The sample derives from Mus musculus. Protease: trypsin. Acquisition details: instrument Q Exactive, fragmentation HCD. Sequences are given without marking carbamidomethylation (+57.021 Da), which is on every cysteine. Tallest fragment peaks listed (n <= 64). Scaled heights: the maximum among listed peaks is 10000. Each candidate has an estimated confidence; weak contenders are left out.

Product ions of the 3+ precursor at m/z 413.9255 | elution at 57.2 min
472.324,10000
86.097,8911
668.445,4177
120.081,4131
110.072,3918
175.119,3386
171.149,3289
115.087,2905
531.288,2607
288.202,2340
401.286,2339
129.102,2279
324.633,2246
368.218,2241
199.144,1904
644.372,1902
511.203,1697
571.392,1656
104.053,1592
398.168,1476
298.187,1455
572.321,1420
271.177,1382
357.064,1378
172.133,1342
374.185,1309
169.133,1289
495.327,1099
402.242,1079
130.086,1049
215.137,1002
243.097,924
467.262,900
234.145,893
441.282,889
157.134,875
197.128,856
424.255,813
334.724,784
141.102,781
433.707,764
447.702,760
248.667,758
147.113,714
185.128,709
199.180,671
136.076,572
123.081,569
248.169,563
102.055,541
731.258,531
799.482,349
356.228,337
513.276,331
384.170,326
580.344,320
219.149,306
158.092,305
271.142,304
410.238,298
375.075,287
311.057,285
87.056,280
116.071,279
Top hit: VVK[+114.0429]MPVALLR, probability 0.99
PTMs: a diglycine remnant of ubiquitin on K3 | Calculated mass: 1238.7533 Da | Cleavages seen: 8 of 9 | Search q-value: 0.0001 | Organism: Mus musculus | Measured neutral mass: 1238.755 Da
Annotated peaks:
472.324,10000 = y4
86.097,8911 = imm. L/I
668.445,4177 = y6
120.081,4131 = ?
110.072,3918 = ?
175.119,3386 = y1
171.149,3289 = a2
115.087,2905 = ?
531.288,2607 = ?
288.202,2340 = y2
401.286,2339 = y3
129.102,2279 = ?
324.633,2246 = ?
368.218,2241 = ?
199.144,1904 = b2
644.372,1902 = ?
511.203,1697 = ?
571.392,1656 = y5
104.053,1592 = imm. M
398.168,1476 = ?
298.187,1455 = ?
572.321,1420 = b4
271.177,1382 = y2-NH3
357.064,1378 = ?
172.133,1342 = ?
374.185,1309 = internal K[+114.0429]M
169.133,1289 = internal PV-CO
495.327,1099 = ?
402.242,1079 = ?
130.086,1049 = ?
215.137,1002 = ?
243.097,924 = ?
467.262,900 = ?
234.145,893 = ?
441.282,889 = b3
157.134,875 = internal AL-CO
197.128,856 = internal PV
424.255,813 = b3-NH3
334.724,784 = y6 2+
141.102,781 = ?
433.707,764 = ?
447.702,760 = ?
248.667,758 = ?
147.113,714 = ?
185.128,709 = internal AL
199.180,671 = ?
136.076,572 = ?
123.081,569 = ?
248.169,563 = ?
102.055,541 = ?
731.258,531 = ?
799.482,349 = y7
356.228,337 = ?
513.276,331 = ?
384.170,326 = ?
580.344,320 = ?
219.149,306 = ?
158.092,305 = y1-NH3
271.142,304 = ?
410.238,298 = ?
375.075,287 = ?
311.057,285 = ?
87.056,280 = ?
116.071,279 = ?